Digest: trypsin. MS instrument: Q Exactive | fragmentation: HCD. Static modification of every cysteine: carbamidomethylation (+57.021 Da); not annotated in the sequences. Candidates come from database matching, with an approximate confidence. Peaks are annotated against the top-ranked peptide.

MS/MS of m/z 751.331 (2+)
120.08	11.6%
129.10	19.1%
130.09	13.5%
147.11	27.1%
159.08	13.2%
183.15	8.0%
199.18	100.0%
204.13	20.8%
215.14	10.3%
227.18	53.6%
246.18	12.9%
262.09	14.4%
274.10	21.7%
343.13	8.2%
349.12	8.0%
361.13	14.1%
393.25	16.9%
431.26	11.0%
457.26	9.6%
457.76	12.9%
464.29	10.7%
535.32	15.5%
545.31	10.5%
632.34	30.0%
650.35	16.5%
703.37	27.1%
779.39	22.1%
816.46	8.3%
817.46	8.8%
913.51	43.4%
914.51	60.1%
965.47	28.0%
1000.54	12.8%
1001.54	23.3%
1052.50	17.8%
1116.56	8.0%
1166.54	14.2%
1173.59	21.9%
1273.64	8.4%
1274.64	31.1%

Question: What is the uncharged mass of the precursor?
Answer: The m/z less the proton mass (1.00728), all multiplied by 2, is 1500.647 Da.

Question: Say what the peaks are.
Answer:
ion	m/z
y1	147.11
y2	246.18
y3	393.25
y4	464.29
y5	535.32
y6	650.35
y7	779.39
y8	965.47
y9	1052.50
y10	1166.54
y1-18	129.10
y1-17	130.09
y6-18	632.34
int(SM(ox)N)	349.12
imm(F)	120.08

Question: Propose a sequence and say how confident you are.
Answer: TSM(ox)NSWEDAAFVK
ID confidence: probable, 90%

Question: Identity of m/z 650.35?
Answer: You are looking at y6 at m/z 650.35, which corresponds to the last 6 residues (DAAFVK), charge 1+.

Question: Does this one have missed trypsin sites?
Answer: No.

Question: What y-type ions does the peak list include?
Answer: y1, y2, y3, y4, y5, y6, y7, y8, y9 and y10.